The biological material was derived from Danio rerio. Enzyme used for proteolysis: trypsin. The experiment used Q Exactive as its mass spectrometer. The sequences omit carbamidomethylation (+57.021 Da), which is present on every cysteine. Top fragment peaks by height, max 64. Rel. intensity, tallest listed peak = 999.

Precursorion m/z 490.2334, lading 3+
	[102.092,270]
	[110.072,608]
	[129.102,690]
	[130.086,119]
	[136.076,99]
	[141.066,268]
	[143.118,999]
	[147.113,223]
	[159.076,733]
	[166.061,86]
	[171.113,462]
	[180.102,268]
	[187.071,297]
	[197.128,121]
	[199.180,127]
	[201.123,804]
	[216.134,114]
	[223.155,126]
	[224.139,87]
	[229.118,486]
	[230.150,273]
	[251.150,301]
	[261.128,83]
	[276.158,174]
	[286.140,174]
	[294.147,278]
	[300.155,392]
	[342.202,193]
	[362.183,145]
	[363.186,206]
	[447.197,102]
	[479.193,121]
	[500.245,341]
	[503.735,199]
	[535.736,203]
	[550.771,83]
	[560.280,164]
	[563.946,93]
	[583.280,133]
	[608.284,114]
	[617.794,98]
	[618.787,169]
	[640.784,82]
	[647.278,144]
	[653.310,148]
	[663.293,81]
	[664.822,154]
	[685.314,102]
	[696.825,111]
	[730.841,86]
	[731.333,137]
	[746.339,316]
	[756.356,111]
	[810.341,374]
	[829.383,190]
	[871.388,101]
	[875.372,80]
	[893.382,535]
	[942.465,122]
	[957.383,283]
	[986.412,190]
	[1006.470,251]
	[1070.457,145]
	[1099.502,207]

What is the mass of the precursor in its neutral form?
Mass (neutral) 1467.678 Da, computed as (m/z − 1.00728) × 3.

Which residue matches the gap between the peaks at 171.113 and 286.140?
Peak-to-peak difference 115.027; matches aspartate (D), residue mass 115.027.

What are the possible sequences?
VADLLM[Oxidation]YM[Oxidation]HSKE
Posterior probability: 99%

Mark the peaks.
mz,ion
276.158,y2+
363.186,y3+
500.245,y4+
647.278,y5+
810.341,y6+
957.383,y7+
479.193,y7++
1070.457,y8+
535.736,y8++
685.314,y11++
171.113,b2+
286.140,b3+
893.382,y7-CH4SO+
447.197,y7-CH4SO++
1006.470,y8-CH4SO+
503.735,y8-CH4SO++
583.280,y9-H2O++
640.784,y10-H2O++
653.310,y11-CH4SO++
143.118,a2+
300.155,int ADL
342.202,int DLL
110.072,H immonium
136.076,Y immonium

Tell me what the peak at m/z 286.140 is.
The ion observed at m/z 286.140 is b3+. It represents the first 3 residues (VAD), charge 1+.

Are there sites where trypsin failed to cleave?
n = 1; after K11.

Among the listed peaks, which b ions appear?
b2 and b3.